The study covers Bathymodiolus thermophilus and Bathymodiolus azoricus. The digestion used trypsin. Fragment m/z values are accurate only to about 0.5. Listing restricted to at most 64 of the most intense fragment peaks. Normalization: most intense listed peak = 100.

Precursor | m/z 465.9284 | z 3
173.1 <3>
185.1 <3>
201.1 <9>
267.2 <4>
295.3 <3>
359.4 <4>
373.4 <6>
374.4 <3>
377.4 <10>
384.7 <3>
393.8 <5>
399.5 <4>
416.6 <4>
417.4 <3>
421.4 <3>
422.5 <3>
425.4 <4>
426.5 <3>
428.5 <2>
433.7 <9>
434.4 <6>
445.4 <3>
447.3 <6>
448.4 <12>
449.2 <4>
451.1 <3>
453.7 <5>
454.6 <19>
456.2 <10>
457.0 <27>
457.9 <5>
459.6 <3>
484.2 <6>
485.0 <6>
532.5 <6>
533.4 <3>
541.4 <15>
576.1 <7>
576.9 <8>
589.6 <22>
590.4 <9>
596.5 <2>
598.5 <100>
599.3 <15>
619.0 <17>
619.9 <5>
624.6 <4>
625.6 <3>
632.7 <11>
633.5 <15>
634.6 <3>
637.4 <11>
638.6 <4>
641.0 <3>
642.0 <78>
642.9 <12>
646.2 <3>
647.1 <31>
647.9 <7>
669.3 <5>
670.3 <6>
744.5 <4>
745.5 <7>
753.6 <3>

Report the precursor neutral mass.
Result 1394.763 Da; calc: (m/z − 1.00728) × 3.

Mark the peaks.
359.4: y3 +LAR, 753.6: y7, 377.4: y7++, 433.7: y8++ +L, 541.4: y10++ +NT, 598.5: y11++ +N, 642.0: y12++ +S, 201.1: b2 +LS

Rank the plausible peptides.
{"LSNNTLGSHLLAR": "confident"}

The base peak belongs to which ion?
The ion observed at m/z 598.5 is y11++. It represents the last 11 residues (NNTLGSHLLAR), charge 2+.

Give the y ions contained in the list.
y3, y7, y8, y10, y11 and y12.